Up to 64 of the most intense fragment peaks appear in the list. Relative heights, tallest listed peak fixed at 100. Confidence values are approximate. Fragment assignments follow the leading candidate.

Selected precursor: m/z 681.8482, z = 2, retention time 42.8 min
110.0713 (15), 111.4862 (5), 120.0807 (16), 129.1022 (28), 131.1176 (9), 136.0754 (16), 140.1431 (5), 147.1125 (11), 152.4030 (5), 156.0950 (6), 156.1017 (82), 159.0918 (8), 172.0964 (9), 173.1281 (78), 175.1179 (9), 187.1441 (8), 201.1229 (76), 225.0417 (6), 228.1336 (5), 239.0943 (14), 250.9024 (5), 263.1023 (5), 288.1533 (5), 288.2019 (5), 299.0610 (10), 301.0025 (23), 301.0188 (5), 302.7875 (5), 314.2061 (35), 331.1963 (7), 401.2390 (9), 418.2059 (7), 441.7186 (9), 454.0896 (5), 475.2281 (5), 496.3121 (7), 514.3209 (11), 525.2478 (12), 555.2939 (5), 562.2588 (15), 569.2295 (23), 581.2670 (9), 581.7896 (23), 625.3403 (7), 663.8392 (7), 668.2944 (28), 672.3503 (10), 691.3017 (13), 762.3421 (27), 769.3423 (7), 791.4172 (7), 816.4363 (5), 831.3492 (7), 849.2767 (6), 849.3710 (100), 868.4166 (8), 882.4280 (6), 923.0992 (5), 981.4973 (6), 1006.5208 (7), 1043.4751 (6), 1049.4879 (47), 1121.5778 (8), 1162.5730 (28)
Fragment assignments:
  849.37 y8
  173.13 a2
  201.12 b2
  1049.49 y9
  314.21 b3
  1162.57 y10
  762.34 y7
  581.79 y10++
  136.08 imm Y
  562.26 y5
  110.07 imm H
  691.30 y6
  525.25 y9++
  514.32 b4
  401.24 internal LK[Lactyl]S
  418.21 y3
  496.31 b4-H2O
  288.15 internal K[Lactyl]S
  475.23 y4
Best candidate: SLLK[Lactyl]SAESGHVY - 0.90
Modified residues: lactylation on K4; Calculated mass: 1361.6827 Da; Explained intensity: 53%; Cleavages seen: 8 of 11; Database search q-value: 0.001; Order not shown by the fragments: S1-L2, H10-Y12

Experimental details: In terms of species, the sample is from Frankliniella sp. BIOUG14947-G11. Recorded for this sample: material: whole insect; extract: anti-lactyllysine immunoaffinity enrichment. The peptides come from proteins digested with trypsin. The mass spectrometer used was Q Exactive HF, with HCD as the fragmentation method.